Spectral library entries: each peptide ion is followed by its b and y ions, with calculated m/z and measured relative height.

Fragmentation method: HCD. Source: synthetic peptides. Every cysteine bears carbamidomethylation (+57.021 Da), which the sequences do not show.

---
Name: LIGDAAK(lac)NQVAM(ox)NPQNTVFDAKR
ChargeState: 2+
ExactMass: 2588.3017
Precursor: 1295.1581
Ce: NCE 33
mzs: [175.119, 227.175, 374.251, 470.261, 489.278, 636.346, 741.414, 836.462, 855.457, 1436.695, 1507.732, 1606.801]
intensities: [100, 13, 84, 17, 27, 43, 36, 25, 34, 24, 52, 18]
label: ["y(1)", "b(2)", "y(3)", "b(5)", "y(4)", "y(5)", "b(7)", "y(7)", "b(8)", "y(12)", "y(13)", "y(14)"]

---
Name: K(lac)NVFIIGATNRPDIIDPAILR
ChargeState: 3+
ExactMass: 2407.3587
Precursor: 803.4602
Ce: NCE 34
mzs: [175.119, 288.203, 315.166, 414.235, 561.303, 569.377, 674.387, 782.944, 811.455, 867.997, 910.572, 924.539, 998.073, 1047.607, 1104.629, 1122.652]
intensities: [16, 1, 39, 32, 6, 100, 2, 2, 20, 27, 7, 21, 23, 11, 5, 5]
label: ["y(1)", "y(2)", "b(2)", "b(3)", "b(4)", "y(5)", "b(5)", "y(14)^2", "y(15)^2", "y(16)^2", "y(8)", "y(17)^2", "y(18)^2", "y(19)^2", "y(20)^2", "y(10)"]

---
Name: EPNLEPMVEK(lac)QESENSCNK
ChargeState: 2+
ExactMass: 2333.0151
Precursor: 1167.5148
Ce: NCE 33
mzs: [147.113, 227.103, 261.156, 341.146, 454.230, 583.272]
intensities: [22, 13, 18, 100, 36, 31]
label: ["y(1)", "b(2)", "y(2)", "b(3)", "b(4)", "b(5)"]

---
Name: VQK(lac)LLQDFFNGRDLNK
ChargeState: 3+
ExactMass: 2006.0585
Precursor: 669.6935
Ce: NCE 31
mzs: [147.113, 228.134, 261.156, 351.698, 374.240, 391.742, 408.720, 428.250, 482.254, 489.267, 541.334, 555.788, 613.302, 645.368, 654.419, 677.331, 702.389, 733.873, 759.907, 782.477, 790.415, 816.432, 817.420, 890.473, 897.504, 954.502, 963.501, 1044.572, 1225.596, 1353.655, 1466.739, 1579.823]
intensities: [34, 93, 39, 1, 14, 3, 6, 89, 17, 5, 22, 28, 22, 4, 3, 31, 11, 93, 1, 1, 93, 22, 31, 100, 7, 1, 30, 2, 28, 27, 13, 4]
label: ["y(1)", "b(2)", "y(2)", "y(6)^2", "y(3)", "b(6)^2", "y(7)^2", "b(3)", "y(8)^2", "y(4)", "b(4)", "y(9)^2", "y(10)^2", "y(5)", "b(5)", "y(11)^2", "y(6)", "y(12)^2", "b(12)^2", "b(6)", "y(13)^2", "y(7)", "b(13)^2", "y(14)^2", "b(7)", "y(15)^2", "y(8)", "b(8)", "y(10)", "y(11)", "y(12)", "y(13)"]

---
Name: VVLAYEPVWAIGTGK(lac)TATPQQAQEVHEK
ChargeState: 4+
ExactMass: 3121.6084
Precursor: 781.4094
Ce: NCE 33
mzs: [147.113, 199.144, 207.111, 276.155, 312.228, 383.265, 413.214, 512.283, 597.299, 641.325, 647.823, 675.371, 751.382, 769.384, 840.421, 871.492, 968.480, 1096.538, 1193.591, 1294.639]
intensities: [28, 98, 15, 15, 34, 15, 46, 19, 28, 15, 10, 12, 12, 19, 33, 16, 20, 12, 100, 15]
label: ["y(1)", "b(2)", "y(3)^2", "y(2)", "b(3)", "b(4)", "y(3)", "y(4)", "y(10)^2", "y(5)", "y(11)^2", "b(6)", "y(20)^3", "y(6)", "y(7)", "b(8)", "y(8)", "y(9)", "y(10)", "y(11)"]

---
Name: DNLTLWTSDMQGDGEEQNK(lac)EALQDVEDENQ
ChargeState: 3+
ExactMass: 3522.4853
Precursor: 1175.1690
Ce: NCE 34
mzs: [147.076, 230.077, 261.119, 343.161, 390.162, 444.209, 505.189, 557.293, 634.231, 743.372, 844.420, 976.385]
intensities: [50, 100, 81, 75, 12, 69, 11, 17, 17, 39, 18, 12]
label: ["y(1)", "b(2)", "y(2)", "b(3)", "y(3)", "b(4)", "y(4)", "b(5)", "y(5)", "b(6)", "b(7)", "y(8)"]

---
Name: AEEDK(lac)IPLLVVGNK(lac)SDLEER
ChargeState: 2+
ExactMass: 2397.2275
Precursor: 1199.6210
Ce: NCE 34
mzs: [175.119, 201.087, 304.162, 330.130, 445.157, 546.288, 645.273, 748.347, 758.357, 1062.506, 1119.528, 1218.596, 1317.664, 1430.749, 1640.885, 1753.969]
intensities: [12, 6, 7, 3, 4, 15, 20, 4, 4, 3, 27, 20, 23, 14, 100, 5]
label: ["y(1)", "b(2)", "y(2)", "b(3)", "b(4)", "y(4)", "b(5)", "y(6)", "b(6)", "y(8)", "y(9)", "y(10)", "y(11)", "y(12)", "y(14)", "y(15)"]

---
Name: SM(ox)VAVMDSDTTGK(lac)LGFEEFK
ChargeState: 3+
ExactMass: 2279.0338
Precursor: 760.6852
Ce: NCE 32
mzs: [147.113, 235.075, 294.181, 334.143, 405.180, 423.224, 504.249, 552.266, 614.316, 699.335, 756.356, 791.360, 837.348, 864.895, 869.440, 938.438, 952.375, 1023.490, 1053.423, 1069.556, 1126.578, 1154.470, 1227.626, 1411.608]
intensities: [63, 45, 24, 41, 59, 46, 37, 21, 7, 18, 100, 3, 5, 12, 51, 8, 4, 4, 1, 13, 27, 1, 10, 2]
label: ["y(1)", "b(2)", "y(2)", "b(3)", "b(4)", "y(3)", "b(5)", "y(4)", "y(10)^2", "y(5)", "y(6)", "b(15)^2", "b(8)", "b(16)^2", "y(7)", "y(16)^2", "b(9)", "y(18)^2", "b(10)", "y(8)", "y(9)", "b(11)", "y(10)", "b(13)"]

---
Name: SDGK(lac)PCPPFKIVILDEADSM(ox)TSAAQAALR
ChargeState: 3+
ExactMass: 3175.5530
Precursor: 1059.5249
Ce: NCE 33
mzs: [175.119, 288.203, 359.240, 430.277, 558.336, 629.373, 700.410, 787.442, 888.490, 939.467, 1035.525, 1060.057, 1122.557, 1237.584, 1308.621, 1552.691]
intensities: [100, 44, 39, 47, 21, 44, 39, 100, 92, 19, 37, 68, 40, 51, 32, 45]
label: ["y(1)", "y(2)", "y(3)", "y(4)", "y(5)", "y(6)", "y(7)", "y(8)", "y(9)", "y(18)^2", "y(10)", "y(20)^2", "y(11)", "y(12)", "y(13)", "y(15)"]

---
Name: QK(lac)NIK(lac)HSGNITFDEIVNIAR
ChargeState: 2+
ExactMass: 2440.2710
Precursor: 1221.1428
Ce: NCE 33
mzs: [175.119, 246.156, 329.182, 359.240, 443.225, 473.283, 556.309, 572.352, 685.436, 756.425, 814.478, 843.434, 893.484, 929.505, 980.516, 1076.573, 1177.621, 1290.705, 1461.770, 1548.802, 1685.861, 1885.977]
intensities: [87, 48, 71, 20, 75, 36, 37, 37, 38, 13, 97, 16, 16, 27, 11, 33, 67, 20, 64, 100, 62, 13]
label: ["y(1)", "y(2)", "b(2)", "y(3)", "b(3)", "y(4)", "b(4)", "y(5)", "y(6)", "b(5)", "y(7)", "y(15)^2", "b(6)", "y(8)", "b(7)", "y(9)", "y(10)", "y(11)", "y(13)", "y(14)", "y(15)", "y(16)"]

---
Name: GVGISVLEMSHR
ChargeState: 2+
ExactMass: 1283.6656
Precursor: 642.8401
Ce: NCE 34
mzs: [157.097, 175.119, 214.119, 312.178, 327.203, 386.692, 399.210, 414.235, 436.226, 479.742, 530.250, 536.284, 564.795, 659.293, 772.377, 871.445, 958.477, 1071.562, 1110.561, 1128.583]
intensities: [11, 27, 29, 5, 4, 3, 8, 3, 2, 6, 18, 3, 4, 29, 54, 23, 100, 3, 2, 21]
label: ["b(2)", "y(1)", "b(3)", "y(2)", "b(4)", "y(6)^2", "y(3)", "b(5)", "y(7)^2", "y(8)^2", "y(4)", "y(9)^2", "y(10)^2", "y(5)", "y(6)", "y(7)", "y(8)", "y(9)", "b(11)", "y(10)"]

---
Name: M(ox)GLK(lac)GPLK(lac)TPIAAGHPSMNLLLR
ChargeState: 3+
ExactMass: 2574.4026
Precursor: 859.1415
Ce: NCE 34
mzs: [175.119, 205.064, 288.203, 318.148, 401.287, 518.264, 575.286, 628.414, 640.351, 745.419, 795.943, 846.487, 896.001, 943.539, 1001.069, 1029.580, 1080.598, 1137.620, 1208.657, 1279.694, 1489.831, 1590.878]
intensities: [45, 47, 6, 62, 5, 10, 9, 5, 7, 34, 15, 5, 10, 100, 9, 20, 15, 29, 25, 30, 80, 26]
label: ["y(1)", "b(2)", "y(2)", "b(3)", "y(3)", "b(4)", "b(5)", "y(5)", "y(12)^2", "y(14)^2", "y(15)^2", "y(7)", "y(16)^2", "y(8)", "y(18)^2", "y(19)^2", "y(9)", "y(10)", "y(11)", "y(12)", "y(14)", "y(15)"]

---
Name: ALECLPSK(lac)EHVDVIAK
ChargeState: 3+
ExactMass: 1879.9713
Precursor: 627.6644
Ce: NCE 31
mzs: [147.113, 185.128, 218.150, 331.234, 430.302, 474.202, 545.329, 555.811, 587.286, 599.327, 644.398, 647.854, 668.832, 684.339, 704.396, 781.457, 867.940, 910.499, 1197.647, 1294.700]
intensities: [25, 21, 10, 4, 3, 1, 1, 6, 1, 5, 3, 47, 1, 100, 8, 2, 2, 3, 2, 6]
label: ["y(1)", "b(2)", "y(2)", "y(3)", "y(4)", "b(4)", "y(5)", "y(9)^2", "b(5)", "y(10)^2", "y(6)", "y(11)^2", "b(11)^2", "b(6)", "y(12)^2", "y(7)", "b(15)^2", "y(8)", "y(10)", "y(11)"]

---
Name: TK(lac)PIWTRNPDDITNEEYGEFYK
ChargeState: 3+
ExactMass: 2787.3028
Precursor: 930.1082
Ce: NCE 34
mzs: [147.113, 229.126, 302.171, 310.176, 399.224, 457.245, 586.287, 643.309, 806.372, 917.394, 935.415, 1064.457, 1139.008, 1178.500, 1244.077, 1279.548, 1396.686, 1719.738]
intensities: [43, 13, 100, 71, 9, 57, 15, 42, 38, 9, 22, 13, 17, 18, 45, 26, 15, 9]
label: ["y(1)", "y(3)^2", "b(2)", "y(2)", "b(3)", "y(3)", "y(4)", "y(5)", "y(6)", "y(15)^2", "y(7)", "y(8)", "y(18)^2", "y(9)", "y(20)^2", "y(10)", "b(11)", "y(14)"]